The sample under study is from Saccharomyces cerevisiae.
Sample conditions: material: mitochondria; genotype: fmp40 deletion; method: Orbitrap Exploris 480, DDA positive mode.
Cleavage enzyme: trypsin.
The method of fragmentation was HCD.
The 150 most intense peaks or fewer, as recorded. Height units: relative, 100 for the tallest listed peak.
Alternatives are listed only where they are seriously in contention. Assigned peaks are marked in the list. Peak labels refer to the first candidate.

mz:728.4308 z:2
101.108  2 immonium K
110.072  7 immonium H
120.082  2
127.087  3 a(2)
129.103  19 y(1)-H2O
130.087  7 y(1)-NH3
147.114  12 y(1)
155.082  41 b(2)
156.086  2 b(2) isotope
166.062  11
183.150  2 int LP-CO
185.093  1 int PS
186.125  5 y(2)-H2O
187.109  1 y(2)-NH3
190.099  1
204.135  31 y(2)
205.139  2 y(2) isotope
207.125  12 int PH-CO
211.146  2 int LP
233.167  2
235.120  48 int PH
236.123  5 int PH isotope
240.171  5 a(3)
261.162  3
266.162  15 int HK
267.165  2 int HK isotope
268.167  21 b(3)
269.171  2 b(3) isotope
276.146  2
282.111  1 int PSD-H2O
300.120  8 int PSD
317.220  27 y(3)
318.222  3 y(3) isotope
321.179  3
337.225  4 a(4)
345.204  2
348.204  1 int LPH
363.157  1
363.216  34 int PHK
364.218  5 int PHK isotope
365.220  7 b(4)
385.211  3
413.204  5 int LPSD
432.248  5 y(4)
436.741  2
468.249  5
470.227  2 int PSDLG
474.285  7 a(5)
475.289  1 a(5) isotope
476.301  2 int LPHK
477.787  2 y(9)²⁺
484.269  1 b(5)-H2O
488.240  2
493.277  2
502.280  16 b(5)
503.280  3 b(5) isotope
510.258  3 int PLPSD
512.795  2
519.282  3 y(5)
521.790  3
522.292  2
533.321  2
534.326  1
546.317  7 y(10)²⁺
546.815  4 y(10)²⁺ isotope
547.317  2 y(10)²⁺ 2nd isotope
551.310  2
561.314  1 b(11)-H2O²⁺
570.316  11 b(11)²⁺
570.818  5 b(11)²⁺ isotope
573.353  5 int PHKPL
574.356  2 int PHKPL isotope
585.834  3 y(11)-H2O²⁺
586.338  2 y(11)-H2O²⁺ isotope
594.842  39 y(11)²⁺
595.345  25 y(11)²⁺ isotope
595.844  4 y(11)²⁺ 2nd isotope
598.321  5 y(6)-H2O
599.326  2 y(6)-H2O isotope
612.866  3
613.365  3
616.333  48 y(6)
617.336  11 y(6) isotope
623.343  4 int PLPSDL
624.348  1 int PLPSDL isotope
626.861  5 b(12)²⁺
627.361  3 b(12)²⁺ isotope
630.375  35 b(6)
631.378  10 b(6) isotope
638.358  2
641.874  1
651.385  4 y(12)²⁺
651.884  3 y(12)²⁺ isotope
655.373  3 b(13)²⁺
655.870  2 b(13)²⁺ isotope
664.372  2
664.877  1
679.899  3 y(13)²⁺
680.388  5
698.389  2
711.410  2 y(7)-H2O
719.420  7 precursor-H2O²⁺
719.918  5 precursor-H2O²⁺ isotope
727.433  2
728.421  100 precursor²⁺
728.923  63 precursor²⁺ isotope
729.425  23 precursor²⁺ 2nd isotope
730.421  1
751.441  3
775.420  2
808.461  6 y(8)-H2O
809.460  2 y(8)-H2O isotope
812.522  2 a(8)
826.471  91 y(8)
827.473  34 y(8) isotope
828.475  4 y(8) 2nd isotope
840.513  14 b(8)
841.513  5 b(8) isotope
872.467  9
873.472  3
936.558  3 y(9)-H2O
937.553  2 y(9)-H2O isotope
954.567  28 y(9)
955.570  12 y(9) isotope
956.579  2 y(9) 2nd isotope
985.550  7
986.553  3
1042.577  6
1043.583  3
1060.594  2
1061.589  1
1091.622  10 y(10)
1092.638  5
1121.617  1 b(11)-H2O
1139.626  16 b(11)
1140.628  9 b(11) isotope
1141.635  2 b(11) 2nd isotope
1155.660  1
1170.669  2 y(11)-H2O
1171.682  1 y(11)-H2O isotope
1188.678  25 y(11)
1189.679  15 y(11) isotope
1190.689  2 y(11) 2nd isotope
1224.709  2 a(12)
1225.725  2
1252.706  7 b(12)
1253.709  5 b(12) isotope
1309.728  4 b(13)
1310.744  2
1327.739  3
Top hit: PGLPHKPLPSDLGK (confidence 0.90)
Formula: C67H110N18O18 | Explained intensity: 90% | Source protein: Succinate dehydrogenase [ubiquinone] flavoprotein subunit, mitochondrial (SDH1, Q00711) | Position in protein: 470-483 | Protein's organism: Saccharomyces cerevisiae | Termini: one end was not made by the enzyme | Residues whose order the peaks leave open: P7-L8